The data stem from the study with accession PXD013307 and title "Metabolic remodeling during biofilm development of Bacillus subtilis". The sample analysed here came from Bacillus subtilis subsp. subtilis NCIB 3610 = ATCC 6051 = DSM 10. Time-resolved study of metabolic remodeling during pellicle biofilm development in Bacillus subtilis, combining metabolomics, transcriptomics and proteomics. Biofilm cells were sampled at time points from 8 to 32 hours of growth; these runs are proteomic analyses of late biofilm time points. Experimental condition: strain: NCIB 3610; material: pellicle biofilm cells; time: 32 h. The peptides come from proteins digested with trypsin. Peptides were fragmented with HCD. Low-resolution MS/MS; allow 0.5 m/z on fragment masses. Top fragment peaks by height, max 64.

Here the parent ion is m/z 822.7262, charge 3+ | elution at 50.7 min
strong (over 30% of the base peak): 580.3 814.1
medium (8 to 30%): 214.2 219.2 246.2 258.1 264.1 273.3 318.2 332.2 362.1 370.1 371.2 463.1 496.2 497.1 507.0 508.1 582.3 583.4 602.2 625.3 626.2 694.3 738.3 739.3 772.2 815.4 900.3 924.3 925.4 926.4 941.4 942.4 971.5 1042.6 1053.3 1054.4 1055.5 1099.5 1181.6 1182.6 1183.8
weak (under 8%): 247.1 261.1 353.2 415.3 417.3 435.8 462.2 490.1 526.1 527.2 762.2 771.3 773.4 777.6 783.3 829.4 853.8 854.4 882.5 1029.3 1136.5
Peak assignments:
b3 214.2
y6^2 415.3
b6 527.2
b15^2 739.3
y12-H2O^2 783.3
y6 829.4
b18^2 941.4
y15^2 942.4
y7-H2O 971.5
y8 1136.5
Candidate peptides:
1. GGVLAEGIVSGQYVFC(cam)PM(ox)HDWK [tentative, 60%]
2. another sequence or form [tentative, 40%]
Observed mass: 2465.157 Da